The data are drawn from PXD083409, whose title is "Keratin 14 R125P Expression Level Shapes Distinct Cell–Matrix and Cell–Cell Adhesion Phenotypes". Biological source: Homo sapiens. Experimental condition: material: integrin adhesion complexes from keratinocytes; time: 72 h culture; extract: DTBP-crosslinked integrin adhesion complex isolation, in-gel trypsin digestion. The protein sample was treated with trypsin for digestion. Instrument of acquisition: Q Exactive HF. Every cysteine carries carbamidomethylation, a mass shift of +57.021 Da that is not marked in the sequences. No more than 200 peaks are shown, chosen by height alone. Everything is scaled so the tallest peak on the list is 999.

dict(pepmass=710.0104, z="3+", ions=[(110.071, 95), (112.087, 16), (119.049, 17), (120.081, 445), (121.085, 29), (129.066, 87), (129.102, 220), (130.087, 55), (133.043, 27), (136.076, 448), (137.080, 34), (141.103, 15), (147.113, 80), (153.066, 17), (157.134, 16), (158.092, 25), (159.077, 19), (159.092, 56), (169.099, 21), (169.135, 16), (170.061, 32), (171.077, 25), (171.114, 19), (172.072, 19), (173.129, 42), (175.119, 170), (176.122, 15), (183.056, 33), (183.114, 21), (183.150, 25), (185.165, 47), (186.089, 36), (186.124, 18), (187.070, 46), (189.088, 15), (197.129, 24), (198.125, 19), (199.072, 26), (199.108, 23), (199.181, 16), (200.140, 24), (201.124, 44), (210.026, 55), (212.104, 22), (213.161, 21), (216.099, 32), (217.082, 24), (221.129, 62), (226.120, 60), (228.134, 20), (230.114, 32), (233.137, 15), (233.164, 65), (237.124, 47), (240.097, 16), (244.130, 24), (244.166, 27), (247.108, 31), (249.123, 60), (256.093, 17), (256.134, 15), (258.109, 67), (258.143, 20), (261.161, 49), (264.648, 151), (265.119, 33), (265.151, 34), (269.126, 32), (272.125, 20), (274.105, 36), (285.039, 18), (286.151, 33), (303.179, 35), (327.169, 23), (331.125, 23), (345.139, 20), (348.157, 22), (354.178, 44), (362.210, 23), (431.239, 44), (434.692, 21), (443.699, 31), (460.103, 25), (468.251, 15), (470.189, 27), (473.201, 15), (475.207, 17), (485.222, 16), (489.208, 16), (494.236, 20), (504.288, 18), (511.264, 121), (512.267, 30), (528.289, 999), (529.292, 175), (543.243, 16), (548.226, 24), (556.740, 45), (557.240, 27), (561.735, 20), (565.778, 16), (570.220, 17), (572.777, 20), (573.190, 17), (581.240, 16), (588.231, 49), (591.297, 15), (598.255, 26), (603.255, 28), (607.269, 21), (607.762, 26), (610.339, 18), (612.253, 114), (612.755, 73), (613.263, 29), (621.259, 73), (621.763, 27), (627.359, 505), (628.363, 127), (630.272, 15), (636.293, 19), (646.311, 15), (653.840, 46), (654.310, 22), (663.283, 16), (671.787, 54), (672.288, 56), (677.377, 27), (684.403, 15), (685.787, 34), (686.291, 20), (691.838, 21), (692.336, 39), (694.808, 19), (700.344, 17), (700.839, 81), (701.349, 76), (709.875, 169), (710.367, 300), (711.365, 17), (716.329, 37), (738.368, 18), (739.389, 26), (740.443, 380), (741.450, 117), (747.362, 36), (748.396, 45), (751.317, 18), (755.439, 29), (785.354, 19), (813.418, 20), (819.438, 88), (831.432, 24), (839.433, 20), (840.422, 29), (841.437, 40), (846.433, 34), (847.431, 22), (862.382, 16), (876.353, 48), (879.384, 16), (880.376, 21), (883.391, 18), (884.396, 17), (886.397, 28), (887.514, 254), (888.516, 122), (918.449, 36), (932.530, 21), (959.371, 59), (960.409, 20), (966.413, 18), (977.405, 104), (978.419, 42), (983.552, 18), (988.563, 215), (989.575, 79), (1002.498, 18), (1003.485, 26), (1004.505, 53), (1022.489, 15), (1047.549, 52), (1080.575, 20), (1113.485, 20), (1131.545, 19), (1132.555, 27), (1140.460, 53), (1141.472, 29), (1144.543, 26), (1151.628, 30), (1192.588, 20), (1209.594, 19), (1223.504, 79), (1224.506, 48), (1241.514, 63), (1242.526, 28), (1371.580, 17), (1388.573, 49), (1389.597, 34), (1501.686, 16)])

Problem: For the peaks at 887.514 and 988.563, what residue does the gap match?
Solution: Subtraction gives 101.049, which matches the residue mass of threonine (T) (101.048).

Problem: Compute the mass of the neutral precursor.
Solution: From (m/z − 1.00728) × 3 we get 2127.009 Da.

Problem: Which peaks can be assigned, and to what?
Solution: y1 +R at 175.119; y2 +Q at 303.179; y3 +Q at 431.239; y4 +P at 528.289; y4 2+ at 264.648; y5 +V at 627.359; y6 +I at 740.443; y7 +F at 887.514; y8 +T at 988.563; y9 +Y at 1151.628; b2 +AG at 129.066; b3 +E at 258.109; b4 +S at 345.139; b5 +Q at 473.201; b6 +D at 588.231; b7 +K at 716.329; b8 +C at 876.353; b9 +T at 977.405; b9 2+ at 489.208; b10 +Y at 1140.460; b11 +T at 1241.514; b11 2+ at 621.259; b12 +F at 1388.573; b13 +I at 1501.686; y1-NH3 at 158.092; y2-NH3 at 286.151; y4-NH3 at 511.264; y4-NH3 2+ at 256.134; y5-NH3 at 610.339; y6-NH3 2+ at 362.210; b3-H2O at 240.097; b6-H2O at 570.220; b10-H2O 2+ at 561.735; b11-H2O at 1223.504; b11-H2O 2+ at 612.253; b12-H2O 2+ at 685.787; a3 at 230.114; int GE-CO at 159.077; int VP-CO at 169.135; int IV-CO at 185.165; int GE at 187.070; int ES-CO at 189.088; int VP at 197.129; int PQ-CO at 198.125; int ES-H2O at 199.072; int IV at 213.161; int SQ at 216.099; int ES at 217.082; int TF-CO at 221.129; int PQ at 226.120; int FI-CO at 233.164; int TY-CO at 237.124; int DK at 244.130; int TY-H2O at 247.108; int TF at 249.123; int GES-H2O at 256.093; int FI at 261.161; int TY at 265.119; int GES at 274.105; int SQD at 331.125; int PQQ at 354.178; imm(R-NH3) at 112.087; imm(F) at 120.081; imm(C(cam)) at 133.043; imm(Y) at 136.076; imm(F) isotope at 121.085; imm(Y) isotope at 137.080; y1 isotope at 176.122; y4 2+ isotope at 265.151; y4-NH3 isotope at 512.267; y4 isotope at 529.292; b11-H2O 2+ isotope at 612.755; b11 2+ isotope at 621.763; y5 isotope at 628.363; b12-H2O 2+ isotope at 686.291; y6 isotope at 741.450; y7 isotope at 888.516; b10 isotope at 1141.472; b11-H2O isotope at 1224.506; b11 isotope at 1242.526

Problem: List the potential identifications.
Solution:
1. AGESQDKCTYTFIVPQQR | 99%